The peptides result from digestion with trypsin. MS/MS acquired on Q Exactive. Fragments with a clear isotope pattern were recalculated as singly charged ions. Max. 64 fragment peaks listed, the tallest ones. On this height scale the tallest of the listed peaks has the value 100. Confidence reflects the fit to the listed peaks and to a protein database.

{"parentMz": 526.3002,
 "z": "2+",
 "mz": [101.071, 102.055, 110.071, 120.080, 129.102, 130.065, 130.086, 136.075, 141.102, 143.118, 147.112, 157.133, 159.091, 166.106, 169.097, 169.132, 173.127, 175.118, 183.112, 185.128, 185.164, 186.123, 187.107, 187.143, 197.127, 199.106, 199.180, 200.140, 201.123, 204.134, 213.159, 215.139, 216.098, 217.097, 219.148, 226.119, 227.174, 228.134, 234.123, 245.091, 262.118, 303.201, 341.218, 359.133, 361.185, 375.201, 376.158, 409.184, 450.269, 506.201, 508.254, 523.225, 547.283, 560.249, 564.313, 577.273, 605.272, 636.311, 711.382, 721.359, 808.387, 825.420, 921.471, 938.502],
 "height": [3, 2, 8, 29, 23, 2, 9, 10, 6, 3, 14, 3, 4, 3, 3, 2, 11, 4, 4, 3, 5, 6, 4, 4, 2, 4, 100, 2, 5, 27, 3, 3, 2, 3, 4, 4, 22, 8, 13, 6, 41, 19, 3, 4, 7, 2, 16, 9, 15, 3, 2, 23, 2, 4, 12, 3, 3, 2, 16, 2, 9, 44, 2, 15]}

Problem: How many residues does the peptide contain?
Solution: Peptide length = 9 residues.

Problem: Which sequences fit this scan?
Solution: {"ILNFNFVGK": "confident"}

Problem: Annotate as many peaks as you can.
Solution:
y1 +K 147.112
y2 +G 204.134
y3 +V 303.201
y4 +F 450.269
y5 +N 564.313
y6 +F 711.382
y7 +N 825.420
y8 +L 938.502
b2 +IL 227.174
b3 +N 341.218
y1-H2O 129.102
y1-NH3 130.086
y2-H2O 186.123
y2-NH3 187.107
y5-NH3 547.283
y7-NH3 808.387
y8-NH3 921.471
a2 199.180
int. LN-CO 200.140
int. LN 228.134
int. NF-CO 234.123
int. NF 262.118
int. NFV 361.185
int. LNF 375.201
int. NFN 376.158
int. FNF 409.184
int. FNFV 508.254
int. NFNF 523.225
imm F 120.080

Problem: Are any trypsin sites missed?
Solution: None were missed.